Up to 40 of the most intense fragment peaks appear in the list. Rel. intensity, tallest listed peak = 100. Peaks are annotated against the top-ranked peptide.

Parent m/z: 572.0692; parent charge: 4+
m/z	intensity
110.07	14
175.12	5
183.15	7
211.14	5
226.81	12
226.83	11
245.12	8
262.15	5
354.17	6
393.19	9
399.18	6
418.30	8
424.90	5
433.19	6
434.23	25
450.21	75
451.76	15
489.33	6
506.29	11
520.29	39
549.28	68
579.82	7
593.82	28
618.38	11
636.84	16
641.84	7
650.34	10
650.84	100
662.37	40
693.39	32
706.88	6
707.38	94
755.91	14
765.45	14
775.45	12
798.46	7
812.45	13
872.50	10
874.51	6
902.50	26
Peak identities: 175.12 -> y1 +R, 262.15 -> y2 +S, 393.19 -> y3 +M, 450.21 -> y4 +G, 549.28 -> y5 +V, 662.37 -> y6 +L, 775.45 -> y7 +L, 872.50 -> y8 +P, 418.30 -> b1 +(tmtpro)-L, 489.33 -> b2 +A, 618.38 -> b3 +E, 765.45 -> b4 +F, 902.50 -> b5 +H, 451.76 -> b5²⁺, 520.29 -> b6²⁺ +H, 593.82 -> b7²⁺ +F, 650.84 -> b8²⁺ +N, 434.23 -> b8³⁺, 707.38 -> b9²⁺ +L, 755.91 -> b10²⁺ +P, 812.45 -> b11²⁺ +L, 245.12 -> y2-NH3, 433.19 -> y4-NH3, 641.84 -> b8-H2O²⁺, 874.51 -> a5, 183.15 -> int LP-CO, 211.14 -> int LP, 399.18 -> int HFN, 110.07 -> Imm-H
Proposed peptides: {"(tmtpro)-LAEFHHFNLPLLVGMSR": 0.99}
Mods: a TMTpro tag on the N-terminus
Molecular formula: C100[13C]7H166N26[15N]2O25S
Precursor mass error: +0.1 ppm
Matched intensity: 85%
Backbone bonds with an ion: 16 of 16
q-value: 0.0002

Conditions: The digestion used trypsin. The data come from Orbitrap Fusion Lumos.